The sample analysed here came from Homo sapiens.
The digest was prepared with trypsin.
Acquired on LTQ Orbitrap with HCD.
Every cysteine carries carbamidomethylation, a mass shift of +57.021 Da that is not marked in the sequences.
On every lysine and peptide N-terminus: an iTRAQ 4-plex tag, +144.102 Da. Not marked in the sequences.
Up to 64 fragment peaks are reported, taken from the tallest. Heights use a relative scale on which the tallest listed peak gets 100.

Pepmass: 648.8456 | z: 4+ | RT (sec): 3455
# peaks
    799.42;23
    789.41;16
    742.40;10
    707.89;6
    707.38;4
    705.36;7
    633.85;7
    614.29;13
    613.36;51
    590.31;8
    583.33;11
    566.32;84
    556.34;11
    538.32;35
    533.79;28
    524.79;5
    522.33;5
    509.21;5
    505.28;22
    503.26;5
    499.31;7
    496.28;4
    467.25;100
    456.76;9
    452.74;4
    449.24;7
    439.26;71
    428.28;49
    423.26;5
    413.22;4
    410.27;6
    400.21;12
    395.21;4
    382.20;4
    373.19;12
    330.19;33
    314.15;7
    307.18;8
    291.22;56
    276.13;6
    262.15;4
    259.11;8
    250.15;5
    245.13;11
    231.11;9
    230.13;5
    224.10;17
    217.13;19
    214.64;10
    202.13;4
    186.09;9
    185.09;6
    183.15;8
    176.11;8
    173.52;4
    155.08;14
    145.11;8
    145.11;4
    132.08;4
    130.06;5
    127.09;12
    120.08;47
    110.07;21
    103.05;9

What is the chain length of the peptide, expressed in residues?
The peptide is 23 residues long.

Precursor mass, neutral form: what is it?
By the relation M = (m/z − 1.00728) × 4, M is 2591.353 Da.

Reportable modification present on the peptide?
None.

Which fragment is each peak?
467.25: b3, 566.32: b4, 439.26: a3, 291.22: y1, 613.36: y5, 428.28: y2, 120.08: imm. F, 538.32: y4-H2O, 330.19: b2, 533.79: y10^2, 799.42: y7, 505.28: y9^2, 110.07: imm. H, 217.13: internal-PF-CO, 789.41: b7-H2O, 155.08: internal-PG, 614.29: internal-PGSPFQ, 373.19: internal-PFQ, 127.09: internal-PG-CO, 400.21: y7^2, 556.34: y4, 583.33: y11^2, 245.13: internal-PF, 214.64: y2^2, 742.40: y6, 456.76: y8^2, 307.18: y5^2, 590.31: b10^2, 633.85: y12^2, 499.31: y3, 705.36: b12-H2O^2, 449.24: b3-H2O, 707.89: y13^2 M+1, 185.09: internal-SP, 276.13: internal-FQ, 410.27: y2-H2O, 524.79: y10-H2O^2, 395.21: b7-H2O^2, 452.74: b8^2, 707.38: y13^2, 496.28: y9-H2O^2, 202.13: b1

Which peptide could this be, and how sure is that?
GQHVPGSPFQFTVGPLGEGGAHK (0.99)

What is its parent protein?
Filamin-A (FLNA, P21333), residues 2218 to 2240; number of other genes with the same peptide: 1.

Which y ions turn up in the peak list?
y1, y2, y3, y4, y5, y6, y7, y8, y9, y10, y11, y12 and y13.

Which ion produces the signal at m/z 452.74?
The peak at m/z 452.74 is assigned to b8^2, which represents the first 8 residues (GQHVPGSP), charge 2+.

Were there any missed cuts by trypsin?
Zero missed sites.